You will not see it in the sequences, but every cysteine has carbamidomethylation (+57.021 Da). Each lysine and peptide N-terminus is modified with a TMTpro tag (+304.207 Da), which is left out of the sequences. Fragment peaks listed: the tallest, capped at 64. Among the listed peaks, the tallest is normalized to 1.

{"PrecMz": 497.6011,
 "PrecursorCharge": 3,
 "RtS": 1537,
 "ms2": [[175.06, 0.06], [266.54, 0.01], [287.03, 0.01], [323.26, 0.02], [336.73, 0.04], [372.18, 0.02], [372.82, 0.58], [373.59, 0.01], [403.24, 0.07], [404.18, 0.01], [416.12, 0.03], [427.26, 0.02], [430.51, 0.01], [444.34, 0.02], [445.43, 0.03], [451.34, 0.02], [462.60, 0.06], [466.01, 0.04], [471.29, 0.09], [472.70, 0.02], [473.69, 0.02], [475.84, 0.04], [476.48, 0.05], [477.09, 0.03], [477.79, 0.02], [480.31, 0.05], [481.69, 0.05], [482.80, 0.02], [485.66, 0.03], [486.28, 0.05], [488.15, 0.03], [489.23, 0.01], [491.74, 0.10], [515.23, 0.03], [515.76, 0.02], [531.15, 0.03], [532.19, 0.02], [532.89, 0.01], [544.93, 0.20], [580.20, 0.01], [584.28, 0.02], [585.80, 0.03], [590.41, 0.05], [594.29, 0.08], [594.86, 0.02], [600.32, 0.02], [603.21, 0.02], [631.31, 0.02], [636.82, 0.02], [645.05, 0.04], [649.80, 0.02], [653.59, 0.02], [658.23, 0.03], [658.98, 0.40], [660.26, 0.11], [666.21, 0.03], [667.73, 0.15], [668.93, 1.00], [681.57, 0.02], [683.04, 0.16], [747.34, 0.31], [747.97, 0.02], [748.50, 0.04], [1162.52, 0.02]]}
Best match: RAPDSGAEVER, 0.99
Modifications: only the fixed ones; Molecular formula: C55[13C]7H104N18[15N]2O22; Mass error: +0.3 ppm; Backbone bonds with an ion: 6 of 10; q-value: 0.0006; Protein match: Microtubule-associated protein 1A (Map1a, Q9QYR6); Position in protein: 607-617; Species: Mus musculus; Measured neutral mass: 1489.781 Da; Order taken from the database: R1-D4, A7-E8
Peak annotations:
b4(2+)	372.82
b10(2+)	658.98
y7	747.34
b8(2+)	544.93
y6	660.26
precursor-H2O(3+)	491.74
b7-H2O(2+) or y9-H2O(2+)	471.29
b9(2+)	594.29
y3	403.24
y1	175.06
b5(2+)	416.12
y5	603.21
y3 M+1	404.18

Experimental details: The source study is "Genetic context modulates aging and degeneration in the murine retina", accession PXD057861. The sample comes from Mus musculus. Conditions of this sample: material: retina; mixed conditions: nine mouse strains at 4, 12 and 18 months, both sexes, plus pooled carrier channel. Cleaved with trypsin. The instrument in this experiment was Orbitrap Eclipse; ions were fragmented by CID. Fragment masses are of low resolution, good to about 0.5 m/z.